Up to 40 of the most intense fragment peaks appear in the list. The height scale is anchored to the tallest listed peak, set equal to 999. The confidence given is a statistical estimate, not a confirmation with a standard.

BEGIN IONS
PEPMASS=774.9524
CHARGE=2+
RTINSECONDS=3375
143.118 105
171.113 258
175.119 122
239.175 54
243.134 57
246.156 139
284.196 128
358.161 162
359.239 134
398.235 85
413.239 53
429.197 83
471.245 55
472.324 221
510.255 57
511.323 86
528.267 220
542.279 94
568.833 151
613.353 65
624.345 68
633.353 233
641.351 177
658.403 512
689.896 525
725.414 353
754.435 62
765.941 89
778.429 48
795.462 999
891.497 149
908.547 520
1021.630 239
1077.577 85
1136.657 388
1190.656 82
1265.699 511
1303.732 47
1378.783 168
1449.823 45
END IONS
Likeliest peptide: VAIEDLLHWLIAR - almost certain, 99%
PTMs: none
Molecular formula: C73H117N19O18
Monoisotopic mass: 1547.8824 Da
Share of listed intensity explained: 98%
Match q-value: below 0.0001
Neutral mass: 1547.890 Da
Peak identities:
- a2, 143.118
- b2, 171.113
- y1, 175.119
- internal IE, 243.134
- y2, 246.156
- b3, 284.196
- internal IED, 358.161
- y3, 359.239
- y6(2+), 398.235
- b4, 413.239
- internal AIED, 429.197
- internal IEDL, 471.245
- y4, 472.324
- b5-H2O, 510.255
- y8(2+), 511.323
- b5, 528.267
- y9(2+), 568.833
- a6, 613.353
- y10-H2O(2+), 624.345
- y10(2+), 633.353
- b6, 641.351
- y5, 658.403
- y11(2+), 689.896
- y12(2+), 725.414
- b7, 754.435
- p-H2O(2+), 765.941
- y6-NH3, 778.429
- y6, 795.462
- b8, 891.497
- y7, 908.547
- y8, 1021.630
- b9, 1077.577
- y9, 1136.657
- b10, 1190.656
- y10, 1265.699
- b11, 1303.732
- y11, 1378.783
- y12, 1449.823

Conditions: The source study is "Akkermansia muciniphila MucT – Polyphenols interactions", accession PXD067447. Species: Akkermansia muciniphila ATCC BAA-835. Sample details: strain: MucT (ATCC BAA-835); material: cells; medium: basal medium; treatment: vehicle control; time: 12 h. Enzyme used for proteolysis: trypsin. Fragmentation by HCD; spectra measured on Orbitrap Exploris 480.